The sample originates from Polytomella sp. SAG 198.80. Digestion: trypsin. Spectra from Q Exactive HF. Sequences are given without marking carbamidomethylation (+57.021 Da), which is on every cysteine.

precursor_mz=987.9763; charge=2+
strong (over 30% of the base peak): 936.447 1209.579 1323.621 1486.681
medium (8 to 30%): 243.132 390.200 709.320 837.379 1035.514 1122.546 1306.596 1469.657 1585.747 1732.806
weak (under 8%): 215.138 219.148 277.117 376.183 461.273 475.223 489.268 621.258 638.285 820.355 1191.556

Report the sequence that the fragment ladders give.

The uncharged mass of the precursor at m/z 987.9763 (2+) is 1973.938 Da.

y ladder, starting at 19.018 for water plus a proton, read from the C-terminus:
y 475.223: +456.205 = a gap, not read here
y 638.285: +163.062 = Y
y 709.320: +71.035 = A
y 837.379: +128.059 = Q
y 936.447: +99.068 = V
y 1035.514: +99.067 = V
y 1122.546: +87.032 = S
y 1209.579: +87.033 = S
y 1323.621: +114.042 = N
y 1486.681: +163.060 = Y
y 1585.747: +99.066 = V
y 1732.806: +147.059 = F
Between the last y ion and the whole peptide (MH+): 242.14 = a gap that may be E + L/I, or K + N (this step gives no order)

The b series goes from the N-terminus, and its starting value is a proton (1.007):
b2 243.132: +242.125 = a gap that may be E + L/I, or K + N (this step gives no order)
b3 390.200: +147.068 = F
b4 489.268: +99.068 = V

Partial sequence: [gap 242.125]FVYNSSVVQAY[gap 456.205].

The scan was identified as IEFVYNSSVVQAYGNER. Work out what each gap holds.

IE weighs 242.127, for the gap of 242.125.
GNER weighs 456.208, for the gap of 456.205.
The whole peptide comes to 1973.948 Da, against 1973.938 measured.

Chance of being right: 99%
Explained peaks: 215.138 (a2); 243.132 (b2); 277.117 (internal-EF); 376.183 (internal-EFV); 390.200 (b3); 461.273 (a4); 475.223 (y4); 489.268 (b4); 621.258 (y5-17); 638.285 (y5); 709.320 (y6); 820.355 (y7-17); 837.379 (y7); 936.447 (y8); 1035.514 (y9); 1122.546 (y10); 1209.579 (y11); 1306.596 (y12-17); 1323.621 (y12); 1469.657 (y13-17); 1486.681 (y13); 1585.747 (y14); 1732.806 (y15)